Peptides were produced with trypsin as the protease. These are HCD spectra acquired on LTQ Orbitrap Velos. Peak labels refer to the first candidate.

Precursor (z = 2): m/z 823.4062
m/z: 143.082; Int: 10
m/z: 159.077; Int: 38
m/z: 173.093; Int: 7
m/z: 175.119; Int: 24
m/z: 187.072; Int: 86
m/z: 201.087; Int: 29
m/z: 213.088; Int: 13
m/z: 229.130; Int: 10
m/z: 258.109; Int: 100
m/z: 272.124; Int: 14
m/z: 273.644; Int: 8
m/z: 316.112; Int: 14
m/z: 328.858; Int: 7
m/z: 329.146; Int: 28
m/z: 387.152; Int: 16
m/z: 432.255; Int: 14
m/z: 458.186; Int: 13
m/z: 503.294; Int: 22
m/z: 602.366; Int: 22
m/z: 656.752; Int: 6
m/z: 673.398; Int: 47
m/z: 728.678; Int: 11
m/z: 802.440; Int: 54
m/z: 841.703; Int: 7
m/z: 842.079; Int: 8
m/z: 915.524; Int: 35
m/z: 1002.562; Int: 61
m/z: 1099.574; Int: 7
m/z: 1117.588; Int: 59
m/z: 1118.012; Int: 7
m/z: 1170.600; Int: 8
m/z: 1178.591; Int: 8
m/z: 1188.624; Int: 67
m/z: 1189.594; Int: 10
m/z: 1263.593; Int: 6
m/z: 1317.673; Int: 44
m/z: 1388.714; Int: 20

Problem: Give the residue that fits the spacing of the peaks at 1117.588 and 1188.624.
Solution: Subtraction gives 71.036, which matches the residue mass of alanine (A) (71.037).

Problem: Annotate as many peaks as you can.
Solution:
  175.119 y1 +R
  432.255 y4 +SVA
  503.294 y5 +A
  602.366 y6 +V
  673.398 y7 +A
  802.440 y8 +E
  915.524 y9 +L
  1002.562 y10 +S
  1117.588 y11 +D
  1188.624 y12 +A
  1317.673 y13 +E
  1388.714 y14 +A
  187.072 b2 +DA
  258.109 b3 +A
  329.146 b4 +A
  458.186 b5 +E
  229.130 y2-NH3
  1099.574 y11-H2O
  1170.600 y12-H2O
  159.077 a2
  143.082 internal-AA
  173.093 internal-AE-CO
  201.087 internal-AE
  272.124 internal-AAE
  316.112 internal-EAD
  387.152 internal-AEAD

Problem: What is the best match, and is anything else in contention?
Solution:
1. DAAAEADSLEAVASVAR, probability 99%

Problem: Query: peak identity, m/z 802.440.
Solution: m/z 802.440 is due to y8, that is, the last 8 residues (EAVASVAR), charge 1+.

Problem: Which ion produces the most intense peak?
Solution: The ion b3 accounts for m/z 258.109: the first 3 residues (DAA), charge 1+.

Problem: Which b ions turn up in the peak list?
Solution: b2, b3, b4 and b5.

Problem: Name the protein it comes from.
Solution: NUDIX domain-containing protein (JK351_12485, A0A8T5C3S2), residues 157 to 173 (not unique: other genes encoding it, 3).